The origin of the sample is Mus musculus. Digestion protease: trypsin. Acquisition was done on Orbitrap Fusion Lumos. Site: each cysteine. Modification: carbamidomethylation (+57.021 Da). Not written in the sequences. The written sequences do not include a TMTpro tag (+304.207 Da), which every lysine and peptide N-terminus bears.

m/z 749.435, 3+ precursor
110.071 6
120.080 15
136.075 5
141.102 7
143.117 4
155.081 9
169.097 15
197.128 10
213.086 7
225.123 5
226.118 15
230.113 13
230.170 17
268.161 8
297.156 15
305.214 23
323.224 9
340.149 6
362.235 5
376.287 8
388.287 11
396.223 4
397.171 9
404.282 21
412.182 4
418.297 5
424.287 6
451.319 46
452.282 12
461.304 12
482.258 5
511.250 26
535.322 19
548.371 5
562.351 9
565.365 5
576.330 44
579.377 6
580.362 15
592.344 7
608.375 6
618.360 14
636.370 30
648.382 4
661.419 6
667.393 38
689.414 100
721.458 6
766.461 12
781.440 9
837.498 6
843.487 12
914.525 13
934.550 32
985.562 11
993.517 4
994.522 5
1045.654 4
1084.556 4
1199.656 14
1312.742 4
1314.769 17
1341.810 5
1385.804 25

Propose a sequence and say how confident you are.
- GVN(deam)LPGAAVDLPAVSEK	99%

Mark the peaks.
int(PA-CO) = 141.102, int(PG) = 155.081, int(PA) = 169.097, int(PGA) = 226.118, int(PGAA) = 297.156, cleaved tag = 305.214, b1 = 362.235, int(PGAAV) = 396.223, y1 = 451.319, b2 = 461.304, int(PGAAVD) = 511.250, y2-H2O = 562.351, b3 = 576.330, y2 = 580.362, a4 = 661.419, y3 = 667.393, b4 = 689.414, y4 = 766.461, y5 = 837.498, b6 = 843.487, b7 = 914.525, y6 = 934.550, b8 = 985.562, b10 = 1199.656, b11 = 1312.742, y11-H2O = 1385.804

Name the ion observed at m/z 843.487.
Ion: b6. m/z: 843.487. Corresponds to the first 6 residues (GVNLPG), charge 1+.

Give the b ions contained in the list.
b1, b2, b3, b4, b6, b7, b8, b10 and b11.

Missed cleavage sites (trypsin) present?
None were missed.